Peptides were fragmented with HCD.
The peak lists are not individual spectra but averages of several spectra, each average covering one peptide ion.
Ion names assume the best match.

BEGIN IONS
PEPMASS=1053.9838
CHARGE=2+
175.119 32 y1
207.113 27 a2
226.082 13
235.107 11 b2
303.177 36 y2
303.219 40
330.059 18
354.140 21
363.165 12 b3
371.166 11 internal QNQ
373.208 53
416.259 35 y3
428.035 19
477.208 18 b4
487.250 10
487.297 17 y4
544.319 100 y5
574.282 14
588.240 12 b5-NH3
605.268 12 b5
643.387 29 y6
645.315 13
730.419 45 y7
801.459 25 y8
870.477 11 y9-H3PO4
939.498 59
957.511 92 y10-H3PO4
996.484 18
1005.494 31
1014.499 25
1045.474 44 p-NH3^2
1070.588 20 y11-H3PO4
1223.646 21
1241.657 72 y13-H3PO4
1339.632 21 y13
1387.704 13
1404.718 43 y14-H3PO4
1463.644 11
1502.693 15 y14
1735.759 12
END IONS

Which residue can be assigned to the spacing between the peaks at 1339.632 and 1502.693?
The step is 163.061; tyrosine (Y) has residue mass 163.063 and matches it.

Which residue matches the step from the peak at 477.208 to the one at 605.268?
It works out to 128.060, which fits glutamine (Q) (residue mass 128.059).

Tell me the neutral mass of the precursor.
By the relation M = (m/z − 1.00728) × 2, M is 2105.953 Da.

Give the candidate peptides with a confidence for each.
* SFQNQYGNISS(ph)ASVGAIQR [85%]
* SFQNQYGNIS(ph)SASVGAIQR [15%]
The doubt is over which residue is modified.

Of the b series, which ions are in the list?
b2, b3, b4 and b5.